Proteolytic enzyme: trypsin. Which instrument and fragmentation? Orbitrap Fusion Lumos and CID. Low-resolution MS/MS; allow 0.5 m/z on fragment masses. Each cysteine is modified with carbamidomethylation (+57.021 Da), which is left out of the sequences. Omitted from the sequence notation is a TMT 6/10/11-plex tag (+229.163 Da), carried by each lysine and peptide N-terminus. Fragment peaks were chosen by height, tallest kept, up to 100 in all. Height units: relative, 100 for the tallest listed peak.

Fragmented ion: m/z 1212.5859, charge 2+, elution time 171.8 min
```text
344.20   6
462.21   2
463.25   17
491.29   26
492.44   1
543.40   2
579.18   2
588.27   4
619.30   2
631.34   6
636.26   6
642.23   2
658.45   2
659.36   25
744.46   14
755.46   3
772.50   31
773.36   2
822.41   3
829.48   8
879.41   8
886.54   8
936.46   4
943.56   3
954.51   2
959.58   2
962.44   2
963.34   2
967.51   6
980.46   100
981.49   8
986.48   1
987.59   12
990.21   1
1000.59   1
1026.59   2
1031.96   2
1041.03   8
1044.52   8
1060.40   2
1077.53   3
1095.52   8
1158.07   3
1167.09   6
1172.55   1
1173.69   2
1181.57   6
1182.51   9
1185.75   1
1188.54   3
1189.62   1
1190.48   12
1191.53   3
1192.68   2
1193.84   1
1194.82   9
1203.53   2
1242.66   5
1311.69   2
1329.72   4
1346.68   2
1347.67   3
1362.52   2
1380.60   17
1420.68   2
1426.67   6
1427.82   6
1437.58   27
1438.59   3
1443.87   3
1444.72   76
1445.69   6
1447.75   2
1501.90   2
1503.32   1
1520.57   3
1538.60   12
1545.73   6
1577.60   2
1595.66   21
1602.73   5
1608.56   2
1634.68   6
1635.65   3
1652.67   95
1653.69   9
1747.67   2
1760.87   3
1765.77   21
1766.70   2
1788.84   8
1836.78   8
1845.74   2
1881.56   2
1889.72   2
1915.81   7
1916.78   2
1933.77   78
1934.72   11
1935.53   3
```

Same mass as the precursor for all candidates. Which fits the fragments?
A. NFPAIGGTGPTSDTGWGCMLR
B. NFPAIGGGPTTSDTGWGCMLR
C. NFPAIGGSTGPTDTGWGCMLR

It's A: NFPAIGGTGPTSDTGWGCMLR.

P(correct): 0.99
What each peak is: 344.20 -> b(1) | 463.25 -> a(2) | 491.29 -> b(2) | 492.44 -> b(2) isotope | 588.27 -> b(3) | 619.30 -> y(5)-NH3 | 631.34 -> a(4) | 636.26 -> y(5) | 659.36 -> b(4) | 744.46 -> a(5) | 755.46 -> b(5)-NH3 | 772.50 -> b(5) | 773.36 -> b(5) isotope | 822.41 -> y(6) | 829.48 -> b(6) | 879.41 -> y(7) | 886.54 -> b(7) | 959.58 -> a(8) | 963.34 -> y(8)-NH3 | 967.51 -> y(19) 2+ | 980.46 -> y(8) | 981.49 -> y(8) isotope | 987.59 -> b(8) | 1026.59 -> b(9)-H2O | 1041.03 -> y(20) 2+ | 1044.52 -> b(9) | 1077.53 -> y(9)-H2O | 1095.52 -> y(9) | 1182.51 -> y(10) | 1242.66 -> b(11) | 1311.69 -> b(12)-H2O | 1329.72 -> b(12) | 1362.52 -> y(12)-H2O | 1380.60 -> y(12) | 1426.67 -> b(13)-H2O | 1427.82 -> b(13)-NH3 | 1437.58 -> y(13) | 1438.59 -> y(13) isotope | 1444.72 -> b(13) | 1445.69 -> b(13) isotope | 1520.57 -> y(14)-H2O | 1538.60 -> y(14) | 1545.73 -> b(14) | 1595.66 -> y(15) | 1602.73 -> b(15) | 1634.68 -> y(16)-H2O | 1652.67 -> y(16) | 1653.69 -> y(16) isotope | 1760.87 -> a(16) | 1765.77 -> y(17) | 1766.70 -> y(17) isotope | 1788.84 -> b(16) | 1836.78 -> y(18) | 1915.81 -> y(19)-H2O | 1933.77 -> y(19) | 1934.72 -> y(19) isotope